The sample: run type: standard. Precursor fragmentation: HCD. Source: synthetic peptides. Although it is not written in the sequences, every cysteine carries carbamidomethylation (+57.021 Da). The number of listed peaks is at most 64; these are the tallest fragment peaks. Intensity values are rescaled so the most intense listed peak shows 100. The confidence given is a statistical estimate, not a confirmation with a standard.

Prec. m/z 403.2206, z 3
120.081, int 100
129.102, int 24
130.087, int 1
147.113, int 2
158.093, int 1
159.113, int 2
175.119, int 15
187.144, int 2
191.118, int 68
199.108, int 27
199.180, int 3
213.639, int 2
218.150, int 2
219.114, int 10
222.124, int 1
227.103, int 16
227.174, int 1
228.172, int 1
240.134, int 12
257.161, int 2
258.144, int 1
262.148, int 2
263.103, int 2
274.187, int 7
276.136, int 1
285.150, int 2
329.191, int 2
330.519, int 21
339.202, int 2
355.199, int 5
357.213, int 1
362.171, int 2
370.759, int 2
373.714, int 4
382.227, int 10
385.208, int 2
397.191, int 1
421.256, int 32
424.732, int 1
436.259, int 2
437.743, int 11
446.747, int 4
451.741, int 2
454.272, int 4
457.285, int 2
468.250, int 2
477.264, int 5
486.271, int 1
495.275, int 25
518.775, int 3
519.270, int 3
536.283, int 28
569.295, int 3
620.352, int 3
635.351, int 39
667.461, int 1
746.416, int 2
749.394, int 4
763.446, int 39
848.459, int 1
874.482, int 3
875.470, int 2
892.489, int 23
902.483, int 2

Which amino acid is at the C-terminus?
The residue is arginine (R).

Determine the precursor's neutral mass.
The m/z less the proton mass (1.00728), all multiplied by 3, is 1206.640 Da.

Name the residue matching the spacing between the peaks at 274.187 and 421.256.
The observed gap, 147.069, agrees with the residue mass of phenylalanine (F), 147.068.

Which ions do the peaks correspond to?
175.119 y_1 +R, 274.187 y_2 +V, 421.256 y_3 +F, 536.283 y_4 +D, 635.351 y_5 +V, 763.446 y_6 +K, 382.227 y_6(2+), 892.489 y_7 +E, 446.747 y_7(2+), 495.275 y_8(2+) +P, 330.519 y_8(3+), 219.114 b_2 +AF, 158.093 y_1-NH3, 257.161 y_2-NH3, 746.416 y_6-NH3, 373.714 y_6-NH3(2+), 874.482 y_7-H2O, 875.470 y_7-NH3, 437.743 y_7-H2O(2+), 486.271 y_8-H2O(2+), 191.118 a_2, 199.108 internal PE-CO, 227.103 internal PE, 228.172 internal KV, 240.134 internal EK-H2O, 258.144 internal EK, 263.103 internal DF, 339.202 internal EKV-H2O, 355.199 internal PEK, 357.213 internal EKV, 362.171 internal VDF, 569.295 internal PEKVD, 120.081 imm F

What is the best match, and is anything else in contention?
#1 AFPEKVDFVR (near certain)